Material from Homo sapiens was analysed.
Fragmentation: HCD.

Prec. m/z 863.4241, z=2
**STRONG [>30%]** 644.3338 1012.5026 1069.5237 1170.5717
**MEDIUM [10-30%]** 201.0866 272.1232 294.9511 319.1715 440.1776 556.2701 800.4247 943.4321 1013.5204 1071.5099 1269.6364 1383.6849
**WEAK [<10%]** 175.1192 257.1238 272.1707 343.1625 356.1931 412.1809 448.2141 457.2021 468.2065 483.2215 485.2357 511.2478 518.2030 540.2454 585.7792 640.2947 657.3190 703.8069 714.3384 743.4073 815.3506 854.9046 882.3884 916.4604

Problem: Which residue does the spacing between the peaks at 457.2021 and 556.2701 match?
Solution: A difference of 99.0680 is observed; it matches valine (V), residue mass 99.0684.

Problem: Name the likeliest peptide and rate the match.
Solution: AEAANVTGPDGVPVEGSR
Probability: 0.99

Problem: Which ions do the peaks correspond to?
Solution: {"1170.57": "y12", "1069.52": "y11", "644.33": "y6", "1012.50": "y10", "800.42": "y8", "556.27": "b6", "272.12": "b3", "1383.68": "y14", "440.18": "b5-NH3", "201.09": "b2", "319.17": "y3", "1269.64": "y13", "640.29": "b7-NH3", "457.20": "b5", "854.90": "precursor-NH3++", "356.19": "int(AANV)", "175.12": "y1", "448.21": "y4", "714.34": "b8", "257.12": "int(AAN)", "657.32": "b7", "343.16": "b4", "743.41": "y7"}

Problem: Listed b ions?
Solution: b2, b3, b4, b5, b6, b7 and b8.